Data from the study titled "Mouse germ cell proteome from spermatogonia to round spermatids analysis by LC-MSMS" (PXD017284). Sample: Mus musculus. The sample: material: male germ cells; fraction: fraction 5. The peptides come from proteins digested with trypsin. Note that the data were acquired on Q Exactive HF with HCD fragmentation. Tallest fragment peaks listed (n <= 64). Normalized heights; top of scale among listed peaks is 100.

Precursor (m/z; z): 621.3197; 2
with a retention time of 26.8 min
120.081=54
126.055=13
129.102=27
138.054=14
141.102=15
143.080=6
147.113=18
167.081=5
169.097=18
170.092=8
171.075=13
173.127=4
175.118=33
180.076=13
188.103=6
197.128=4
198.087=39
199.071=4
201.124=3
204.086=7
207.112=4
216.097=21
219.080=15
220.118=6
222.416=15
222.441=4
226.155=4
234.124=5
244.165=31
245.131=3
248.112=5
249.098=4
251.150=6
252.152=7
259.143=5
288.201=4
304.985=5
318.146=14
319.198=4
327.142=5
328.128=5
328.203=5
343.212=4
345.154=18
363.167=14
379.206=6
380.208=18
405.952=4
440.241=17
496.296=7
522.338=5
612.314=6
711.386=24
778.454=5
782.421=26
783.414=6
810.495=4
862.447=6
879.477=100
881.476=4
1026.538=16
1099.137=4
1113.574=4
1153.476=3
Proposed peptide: QSFPASQAHLR, near certain
Mods: none | Explained intensity: 56% | Bonds covered: 8 of 10 | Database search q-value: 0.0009 | Taxon: Bos taurus
Assignments: 879.477 -> y8, 120.081 -> imm F, 198.087 -> b2-H2O, 175.118 -> y1, 782.421 -> y7, 711.386 -> y6, 216.097 -> b2, 345.154 -> b3-H2O, 169.097 -> int PA, 440.241 -> y8^2+, 1026.538 -> y9, 141.102 -> int PA-CO, 363.167 -> b3, 496.296 -> y4, 188.103 -> a2, 862.447 -> y8-NH3, 612.314 -> parent-H2O^2+, 251.150 -> int HL, 199.071 -> b2-NH3, 1113.574 -> y10, 288.201 -> y2